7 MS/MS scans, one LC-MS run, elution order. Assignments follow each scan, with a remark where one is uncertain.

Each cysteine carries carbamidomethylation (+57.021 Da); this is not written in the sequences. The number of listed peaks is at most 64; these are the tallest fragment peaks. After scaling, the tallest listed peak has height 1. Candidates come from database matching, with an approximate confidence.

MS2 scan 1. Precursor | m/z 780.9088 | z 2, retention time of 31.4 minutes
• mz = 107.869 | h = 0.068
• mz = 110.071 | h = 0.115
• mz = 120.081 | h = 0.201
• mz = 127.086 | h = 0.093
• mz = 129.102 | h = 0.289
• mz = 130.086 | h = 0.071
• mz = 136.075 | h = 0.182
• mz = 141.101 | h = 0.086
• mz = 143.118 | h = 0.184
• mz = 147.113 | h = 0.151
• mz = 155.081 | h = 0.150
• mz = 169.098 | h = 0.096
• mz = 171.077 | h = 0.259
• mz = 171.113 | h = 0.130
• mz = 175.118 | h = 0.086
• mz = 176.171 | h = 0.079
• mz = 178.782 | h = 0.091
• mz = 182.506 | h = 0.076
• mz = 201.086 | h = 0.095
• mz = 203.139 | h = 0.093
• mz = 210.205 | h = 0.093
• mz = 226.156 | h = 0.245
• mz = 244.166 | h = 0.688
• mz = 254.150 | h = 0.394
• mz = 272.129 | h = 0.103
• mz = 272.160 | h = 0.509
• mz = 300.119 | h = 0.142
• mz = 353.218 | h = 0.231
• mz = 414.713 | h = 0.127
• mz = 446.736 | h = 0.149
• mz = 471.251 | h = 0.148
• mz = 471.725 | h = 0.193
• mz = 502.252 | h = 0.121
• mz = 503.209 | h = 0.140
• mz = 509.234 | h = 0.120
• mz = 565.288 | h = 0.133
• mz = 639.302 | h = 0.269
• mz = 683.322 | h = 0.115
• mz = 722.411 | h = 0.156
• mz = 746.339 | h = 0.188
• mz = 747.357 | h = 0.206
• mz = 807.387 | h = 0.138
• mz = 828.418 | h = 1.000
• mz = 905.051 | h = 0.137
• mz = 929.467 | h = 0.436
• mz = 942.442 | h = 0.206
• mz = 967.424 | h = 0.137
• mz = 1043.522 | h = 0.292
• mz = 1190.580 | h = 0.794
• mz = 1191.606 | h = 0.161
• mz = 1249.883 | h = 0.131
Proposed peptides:
1. GITVFNTPGANAN(+0.98)GVK: 0.65
2. GITVFNTPGAN(+0.98)ANGVK: 0.20
The site of the modification is ambiguous.
Ions assigned for the leading candidate: 147.113 -> y1, 828.418 -> y9, 414.713 -> y9^2, 929.467 -> y10, 1190.580 -> y12, 171.113 -> b2, 272.160 -> b3, 129.102 -> y1-H2O, 130.086 -> y1-NH3, 254.150 -> b3-H2O, 353.218 -> b4-H2O, 143.118 -> a2, 244.166 -> a3, 127.086 -> internal-PG-CO, 155.081 -> internal-PG, 120.081 -> F immonium

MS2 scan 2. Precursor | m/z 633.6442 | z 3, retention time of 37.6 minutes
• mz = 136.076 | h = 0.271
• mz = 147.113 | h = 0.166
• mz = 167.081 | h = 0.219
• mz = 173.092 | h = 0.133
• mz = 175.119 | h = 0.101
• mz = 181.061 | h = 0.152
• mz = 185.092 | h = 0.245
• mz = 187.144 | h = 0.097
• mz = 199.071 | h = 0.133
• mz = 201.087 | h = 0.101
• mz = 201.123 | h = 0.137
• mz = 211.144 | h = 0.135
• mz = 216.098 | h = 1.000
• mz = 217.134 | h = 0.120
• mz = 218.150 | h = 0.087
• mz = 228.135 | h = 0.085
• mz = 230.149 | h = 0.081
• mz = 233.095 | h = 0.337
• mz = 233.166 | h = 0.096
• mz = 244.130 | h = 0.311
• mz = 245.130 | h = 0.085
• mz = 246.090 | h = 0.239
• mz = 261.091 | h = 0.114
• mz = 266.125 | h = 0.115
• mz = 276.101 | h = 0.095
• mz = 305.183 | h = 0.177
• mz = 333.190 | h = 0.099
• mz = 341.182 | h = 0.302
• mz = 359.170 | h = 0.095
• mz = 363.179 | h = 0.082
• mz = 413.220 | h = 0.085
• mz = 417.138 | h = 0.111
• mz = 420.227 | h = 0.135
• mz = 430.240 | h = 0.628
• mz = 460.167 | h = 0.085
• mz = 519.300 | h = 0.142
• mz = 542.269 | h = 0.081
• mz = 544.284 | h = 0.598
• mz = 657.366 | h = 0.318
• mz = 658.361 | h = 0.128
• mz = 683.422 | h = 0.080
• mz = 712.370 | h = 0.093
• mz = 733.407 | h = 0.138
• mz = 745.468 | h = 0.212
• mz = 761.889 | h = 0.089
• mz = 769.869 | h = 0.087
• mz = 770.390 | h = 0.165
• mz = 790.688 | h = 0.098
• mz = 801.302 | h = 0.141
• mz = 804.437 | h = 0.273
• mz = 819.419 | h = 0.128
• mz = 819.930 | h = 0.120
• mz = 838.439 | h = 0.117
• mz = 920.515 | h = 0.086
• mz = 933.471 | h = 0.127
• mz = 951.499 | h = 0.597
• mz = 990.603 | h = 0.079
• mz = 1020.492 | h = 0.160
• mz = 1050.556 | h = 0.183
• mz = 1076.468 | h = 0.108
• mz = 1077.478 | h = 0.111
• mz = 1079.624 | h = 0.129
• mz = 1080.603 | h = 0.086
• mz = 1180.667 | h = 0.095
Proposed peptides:
1. EMVDDQTKFFINPTGR selected as M+1: 0.99
Ions assigned: 175.119 -> y1, 333.190 -> y3, 430.240 -> y4, 544.284 -> y5, 657.366 -> y6, 804.437 -> y7, 951.499 -> y8, 712.370 -> y12^2, 819.419 -> y14^2, 261.091 -> b2, 413.220 -> y4-NH3, 801.302 -> b7-H2O, 1076.468 -> b9-H2O, 233.095 -> a2, 460.167 -> internal-DDQT, 1077.478 -> b9-H2O isotope

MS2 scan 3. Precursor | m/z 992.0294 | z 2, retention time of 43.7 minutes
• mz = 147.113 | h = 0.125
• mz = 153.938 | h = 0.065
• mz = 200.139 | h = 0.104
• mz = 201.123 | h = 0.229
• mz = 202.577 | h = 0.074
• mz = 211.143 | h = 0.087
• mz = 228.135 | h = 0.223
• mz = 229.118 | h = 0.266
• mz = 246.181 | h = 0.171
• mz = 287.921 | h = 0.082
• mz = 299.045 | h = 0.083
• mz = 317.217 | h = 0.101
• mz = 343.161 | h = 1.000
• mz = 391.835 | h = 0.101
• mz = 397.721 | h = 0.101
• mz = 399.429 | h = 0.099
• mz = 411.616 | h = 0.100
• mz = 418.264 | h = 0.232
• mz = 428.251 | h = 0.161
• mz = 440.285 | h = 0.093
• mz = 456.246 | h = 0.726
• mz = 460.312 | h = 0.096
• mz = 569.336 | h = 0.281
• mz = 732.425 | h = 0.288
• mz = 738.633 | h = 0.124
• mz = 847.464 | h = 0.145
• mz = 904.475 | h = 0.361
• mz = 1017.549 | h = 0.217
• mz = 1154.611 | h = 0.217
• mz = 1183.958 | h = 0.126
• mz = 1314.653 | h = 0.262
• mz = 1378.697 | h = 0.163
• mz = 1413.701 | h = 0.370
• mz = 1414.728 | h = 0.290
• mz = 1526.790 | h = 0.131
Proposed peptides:
1. DINIIVCHLGN(+0.98)GASVTAVK selected as M+1: 0.90
Ions assigned: 147.113 -> y1, 246.181 -> y2, 317.217 -> y3, 418.264 -> y4, 732.425 -> y8, 847.464 -> y9, 904.475 -> y10, 1017.549 -> y11, 1154.611 -> y12, 1314.653 -> y13, 1413.701 -> y14, 1526.790 -> y15, 229.118 -> b2, 343.161 -> b3, 456.246 -> b4, 569.336 -> b5, 1378.697 -> b13, 201.123 -> a2, 428.251 -> a4, 200.139 -> internal-IN-CO, 228.135 -> internal-IN, 440.285 -> internal-NIIV

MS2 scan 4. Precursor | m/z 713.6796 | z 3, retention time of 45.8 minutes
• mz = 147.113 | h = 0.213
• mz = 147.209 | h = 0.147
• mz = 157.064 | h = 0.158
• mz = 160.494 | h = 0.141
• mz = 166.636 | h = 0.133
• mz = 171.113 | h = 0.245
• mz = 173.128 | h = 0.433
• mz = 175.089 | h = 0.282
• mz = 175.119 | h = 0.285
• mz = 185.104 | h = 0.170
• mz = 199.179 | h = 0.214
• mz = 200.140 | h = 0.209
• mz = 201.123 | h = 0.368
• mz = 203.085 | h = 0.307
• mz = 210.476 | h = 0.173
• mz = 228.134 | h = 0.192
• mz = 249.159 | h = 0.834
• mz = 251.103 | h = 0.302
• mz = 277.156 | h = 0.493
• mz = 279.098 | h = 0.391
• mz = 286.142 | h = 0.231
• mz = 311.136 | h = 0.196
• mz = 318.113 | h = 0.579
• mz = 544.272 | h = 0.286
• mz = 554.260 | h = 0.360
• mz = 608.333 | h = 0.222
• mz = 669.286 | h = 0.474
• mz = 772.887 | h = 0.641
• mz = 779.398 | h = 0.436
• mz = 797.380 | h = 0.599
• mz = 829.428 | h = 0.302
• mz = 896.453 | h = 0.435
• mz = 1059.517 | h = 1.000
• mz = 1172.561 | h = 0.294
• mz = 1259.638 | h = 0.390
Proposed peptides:
1. MADYLGLDSIYVKDESYR selected as M+1: 0.99
Ions assigned: 175.119 -> y1, 554.260 -> y4, 669.286 -> y5, 797.380 -> y6, 896.453 -> y7, 1059.517 -> y8, 1259.638 -> y10, 772.887 -> y13^2, 829.428 -> y14^2, 203.085 -> b2, 318.113 -> b3, 175.089 -> a2, 171.113 -> internal-LG, 173.128 -> internal-SI-CO, 201.123 -> internal-SI, 249.159 -> internal-YL-CO, 251.103 -> internal-SY, 277.156 -> internal-YL, 279.098 -> internal-DY, 286.142 -> internal-GLD

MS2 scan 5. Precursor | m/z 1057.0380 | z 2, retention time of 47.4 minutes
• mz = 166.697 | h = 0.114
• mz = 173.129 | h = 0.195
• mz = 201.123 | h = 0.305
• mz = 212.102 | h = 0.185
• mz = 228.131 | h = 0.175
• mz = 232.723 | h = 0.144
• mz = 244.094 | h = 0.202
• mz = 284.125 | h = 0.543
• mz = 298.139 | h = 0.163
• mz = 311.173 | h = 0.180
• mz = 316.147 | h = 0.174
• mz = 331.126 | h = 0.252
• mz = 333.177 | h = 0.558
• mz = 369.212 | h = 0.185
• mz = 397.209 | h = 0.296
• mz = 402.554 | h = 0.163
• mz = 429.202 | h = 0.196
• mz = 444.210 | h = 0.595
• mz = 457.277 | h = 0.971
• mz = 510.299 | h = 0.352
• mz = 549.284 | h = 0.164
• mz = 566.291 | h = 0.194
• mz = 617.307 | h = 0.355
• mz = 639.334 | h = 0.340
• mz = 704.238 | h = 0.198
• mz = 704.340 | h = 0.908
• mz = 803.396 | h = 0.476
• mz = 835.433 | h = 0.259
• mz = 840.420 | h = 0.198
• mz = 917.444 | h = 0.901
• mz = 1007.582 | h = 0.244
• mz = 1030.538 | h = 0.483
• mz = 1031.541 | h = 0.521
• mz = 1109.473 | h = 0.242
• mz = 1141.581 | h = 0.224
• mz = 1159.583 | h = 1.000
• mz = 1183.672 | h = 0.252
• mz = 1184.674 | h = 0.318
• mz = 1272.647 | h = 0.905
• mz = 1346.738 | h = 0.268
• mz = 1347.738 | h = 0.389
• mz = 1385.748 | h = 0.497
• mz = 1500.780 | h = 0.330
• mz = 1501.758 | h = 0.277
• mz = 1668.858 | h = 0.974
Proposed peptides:
1. LSDQPADLLEINVSCPNVK selected as M+1: 0.99
Ions assigned: 457.277 -> y4, 617.307 -> y5, 704.340 -> y6, 803.396 -> y7, 917.444 -> y8, 1030.538 -> y9, 1159.583 -> y10, 1272.647 -> y11, 1385.748 -> y12, 1500.780 -> y13, 1668.858 -> y15, 201.123 -> b2, 316.147 -> b3, 444.210 -> b4, 840.420 -> b8, 1141.581 -> y10-H2O, 298.139 -> b3-H2O, 173.129 -> a2, 212.102 -> internal-PN, 244.094 -> internal-DQ, 284.125 -> internal-PAD, 311.173 -> internal-PNV, 331.126 -> internal-SDQ, 397.209 -> internal-PADL, 639.334 -> internal-PADLLE, 1031.541 -> y9 isotope

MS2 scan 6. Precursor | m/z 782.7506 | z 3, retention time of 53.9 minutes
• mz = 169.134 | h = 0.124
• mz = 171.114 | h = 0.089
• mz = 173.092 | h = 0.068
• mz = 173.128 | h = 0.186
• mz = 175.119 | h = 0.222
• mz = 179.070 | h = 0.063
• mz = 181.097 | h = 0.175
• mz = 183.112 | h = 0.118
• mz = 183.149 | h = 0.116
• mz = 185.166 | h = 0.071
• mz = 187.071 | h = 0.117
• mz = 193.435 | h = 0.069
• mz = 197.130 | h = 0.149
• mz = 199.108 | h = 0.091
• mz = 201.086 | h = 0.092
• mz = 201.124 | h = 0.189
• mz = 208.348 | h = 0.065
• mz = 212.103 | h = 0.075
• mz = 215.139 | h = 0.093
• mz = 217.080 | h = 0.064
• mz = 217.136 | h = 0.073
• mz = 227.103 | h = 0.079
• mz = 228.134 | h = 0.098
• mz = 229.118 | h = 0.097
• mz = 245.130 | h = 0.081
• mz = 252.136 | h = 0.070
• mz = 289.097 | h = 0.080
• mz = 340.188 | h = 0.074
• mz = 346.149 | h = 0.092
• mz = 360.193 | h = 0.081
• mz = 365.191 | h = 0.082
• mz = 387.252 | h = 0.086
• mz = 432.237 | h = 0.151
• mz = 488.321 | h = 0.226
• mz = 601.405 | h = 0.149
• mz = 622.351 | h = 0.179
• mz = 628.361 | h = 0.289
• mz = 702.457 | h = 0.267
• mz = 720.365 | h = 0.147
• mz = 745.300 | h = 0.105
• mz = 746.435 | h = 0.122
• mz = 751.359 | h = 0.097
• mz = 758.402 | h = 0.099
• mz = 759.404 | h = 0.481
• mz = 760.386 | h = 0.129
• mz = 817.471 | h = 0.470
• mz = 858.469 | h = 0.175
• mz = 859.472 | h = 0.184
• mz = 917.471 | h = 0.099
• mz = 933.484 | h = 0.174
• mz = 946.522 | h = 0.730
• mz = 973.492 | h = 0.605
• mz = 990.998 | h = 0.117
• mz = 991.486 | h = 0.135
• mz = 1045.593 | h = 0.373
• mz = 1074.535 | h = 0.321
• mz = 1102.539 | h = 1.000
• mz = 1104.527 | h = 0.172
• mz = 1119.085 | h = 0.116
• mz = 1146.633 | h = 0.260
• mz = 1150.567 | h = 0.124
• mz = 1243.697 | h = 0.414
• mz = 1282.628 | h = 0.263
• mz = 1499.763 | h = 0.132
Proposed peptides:
1. RFQPVMVDEPTVEDTISILR selected as M+1: 0.99
Ions assigned: 175.119 -> y1, 488.321 -> y4, 601.405 -> y5, 702.457 -> y6, 817.471 -> y7, 946.522 -> y8, 1045.593 -> y9, 1146.633 -> y10, 1243.697 -> y11, 622.351 -> y11^2, 432.237 -> b3, 628.361 -> b5, 759.404 -> b6, 858.469 -> b7, 973.492 -> b8, 1102.539 -> b9, 1282.628 -> b11-H2O, 169.134 -> internal-PV-CO, 171.114 -> internal-PT-CO, 173.128 -> internal-TV-CO, 181.097 -> internal-PT-H2O, 183.112 -> internal-TV-H2O, 197.130 -> internal-PV, 199.108 -> internal-PT, 201.124 -> internal-TV, 215.139 -> internal-TI, 227.103 -> internal-EP, 229.118 -> internal-VE, 859.472 -> b7 isotope

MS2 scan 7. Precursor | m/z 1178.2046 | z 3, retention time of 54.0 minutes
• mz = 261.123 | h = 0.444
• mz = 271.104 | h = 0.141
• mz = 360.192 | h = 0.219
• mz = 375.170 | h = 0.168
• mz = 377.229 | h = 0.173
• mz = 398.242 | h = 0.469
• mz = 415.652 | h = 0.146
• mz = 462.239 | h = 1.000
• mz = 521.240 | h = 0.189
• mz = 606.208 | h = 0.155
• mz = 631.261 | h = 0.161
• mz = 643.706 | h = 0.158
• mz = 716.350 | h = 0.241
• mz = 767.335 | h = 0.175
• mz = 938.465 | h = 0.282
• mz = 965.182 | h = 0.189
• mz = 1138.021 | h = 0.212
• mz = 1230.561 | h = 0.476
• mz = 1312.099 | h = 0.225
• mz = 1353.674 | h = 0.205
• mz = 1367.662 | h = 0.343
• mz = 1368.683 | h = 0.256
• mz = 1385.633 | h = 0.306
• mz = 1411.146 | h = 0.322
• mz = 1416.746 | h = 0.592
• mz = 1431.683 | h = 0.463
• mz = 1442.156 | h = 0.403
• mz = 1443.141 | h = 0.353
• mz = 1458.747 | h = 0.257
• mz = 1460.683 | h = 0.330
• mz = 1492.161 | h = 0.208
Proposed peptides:
1. SSNPYVNFYWDYYSQGKPCHVDITFPAM(+15.99)K selected as M+2: 0.45
2. SSNPYVNFYWDYYSQ(+0.98)GKPCHVDITFPAM(+15.99)K selected as M+1: 0.05
3. SSNPYVNFYWDYYSQGKPCHVDITFP(+15.99)AMK selected as M+2: 0.05
Ions assigned for the leading candidate: 462.239 -> y4, 938.465 -> y8, 1431.683 -> y12, 716.350 -> y12^2, 1442.156 -> y23^2, 1411.146 -> b23^2, 398.242 -> y4-CH4SO, 271.104 -> b3-H2O, 631.261 -> b6-NH3, 261.123 -> a3, 360.192 -> internal-PYV, 375.170 -> internal-NPY

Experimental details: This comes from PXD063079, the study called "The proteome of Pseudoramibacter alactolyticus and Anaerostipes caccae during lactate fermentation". The study covers Anaerostipes caccae and Pseudoramibacter alactolyticus. Digestion of the proteins employed trypsin. Spectra were acquired by HCD fragmentation; the instrument was Q Exactive.